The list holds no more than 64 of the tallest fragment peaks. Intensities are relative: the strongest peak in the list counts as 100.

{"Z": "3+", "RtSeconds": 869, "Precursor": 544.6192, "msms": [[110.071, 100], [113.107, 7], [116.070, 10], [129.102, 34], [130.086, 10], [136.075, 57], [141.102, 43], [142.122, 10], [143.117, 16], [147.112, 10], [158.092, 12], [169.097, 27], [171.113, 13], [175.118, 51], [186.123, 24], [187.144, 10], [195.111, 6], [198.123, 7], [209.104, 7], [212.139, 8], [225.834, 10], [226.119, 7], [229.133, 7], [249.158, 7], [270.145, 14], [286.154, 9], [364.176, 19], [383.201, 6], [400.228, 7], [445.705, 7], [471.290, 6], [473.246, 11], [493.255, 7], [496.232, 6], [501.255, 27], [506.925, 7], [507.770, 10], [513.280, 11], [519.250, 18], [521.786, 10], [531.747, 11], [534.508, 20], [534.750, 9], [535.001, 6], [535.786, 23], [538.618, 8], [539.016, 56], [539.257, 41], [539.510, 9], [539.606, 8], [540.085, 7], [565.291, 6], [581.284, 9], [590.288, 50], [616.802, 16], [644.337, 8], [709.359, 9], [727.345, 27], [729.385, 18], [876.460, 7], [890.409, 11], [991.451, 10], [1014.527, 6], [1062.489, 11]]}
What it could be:
1. (cam)-LTKAVATYHANTER - tentative
2. LTK(cam)AVATYHANTER - tentative
Measured neutral mass: 1630.836 Da
Ions assigned, taking the likeliest candidate:
175.12,y1
519.25,y4
590.29,y5
727.35,y6
364.18,y6 2+
890.41,y7
445.71,y7 2+
991.45,y8
496.23,y8 2+
1062.49,y9
531.75,y9 2+
581.28,y10 2+
616.80,y11 2+
171.11,b1
471.29,b4
521.79,b9 2+
158.09,y1-NH3
143.12,a1
538.62,prec-H2O 3+
209.10,int. HA
110.07,Imm-H
136.08,Imm-Y

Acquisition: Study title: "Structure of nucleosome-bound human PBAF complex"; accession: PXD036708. Taxon: Homo sapiens. Conditions of this sample: strain: Expi293F; material: purified recombinant PBAF complex bound to acetylated nucleosome; treatment: DSS cross-linking with ADP-BeF3. The digesting enzyme was trypsin. The spectra come from Q Exactive, and fragmentation was by HCD.